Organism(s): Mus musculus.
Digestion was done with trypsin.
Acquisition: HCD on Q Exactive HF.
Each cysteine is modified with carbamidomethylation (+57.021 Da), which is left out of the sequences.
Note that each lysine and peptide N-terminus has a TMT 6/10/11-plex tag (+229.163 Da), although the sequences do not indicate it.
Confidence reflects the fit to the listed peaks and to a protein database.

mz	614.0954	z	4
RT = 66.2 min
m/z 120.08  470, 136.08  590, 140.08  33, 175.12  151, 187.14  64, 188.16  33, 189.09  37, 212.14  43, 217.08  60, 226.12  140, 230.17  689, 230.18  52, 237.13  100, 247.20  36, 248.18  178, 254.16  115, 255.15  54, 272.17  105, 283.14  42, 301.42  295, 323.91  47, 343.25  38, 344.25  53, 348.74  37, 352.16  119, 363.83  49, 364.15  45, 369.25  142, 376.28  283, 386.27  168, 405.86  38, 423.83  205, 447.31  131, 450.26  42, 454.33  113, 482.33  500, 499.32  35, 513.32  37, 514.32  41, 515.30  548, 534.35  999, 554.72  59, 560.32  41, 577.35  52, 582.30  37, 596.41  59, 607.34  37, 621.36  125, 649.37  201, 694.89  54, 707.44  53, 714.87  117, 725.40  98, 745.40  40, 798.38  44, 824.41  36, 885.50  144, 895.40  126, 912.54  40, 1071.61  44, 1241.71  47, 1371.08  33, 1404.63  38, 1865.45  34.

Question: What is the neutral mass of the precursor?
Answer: Result 2452.352 Da; calc: (m/z − 1.00728) × 4.

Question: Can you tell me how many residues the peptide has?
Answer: A total of 17 residues.

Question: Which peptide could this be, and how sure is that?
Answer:
#1 RIPQSTLSEFYPRDSAK, secure

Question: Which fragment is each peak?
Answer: 534.35 is y3, 230.17 is whole tag, 136.08 is Imm-Y, 482.33 is b2-NH3, 120.08 is Imm-F, 376.28 is y1, 649.37 is y4, 386.27 is b1, 885.50 is y6-NH3, 226.12 is internal PQ, 447.31 is y2, 621.36 is b9(2+), 714.87 is y10(2+), 254.16 is internal PR, 217.08 is internal SE, 596.41 is b3, 694.89 is b10(2+), 707.44 is b4-NH3, 1241.71 is b9, 364.15 is internal SEF, 912.54 is b6, 513.32 is b7(2+), 189.09 is internal ST

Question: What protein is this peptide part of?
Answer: V-type proton ATPase subunit B, brain isoform (Atp6v1b2, P62814), residues 494 to 510.

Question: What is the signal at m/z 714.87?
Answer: The peak at m/z 714.87 is the ion y10(2+), which here means the last 10 residues (SEFYPRDSAK), charge 2+.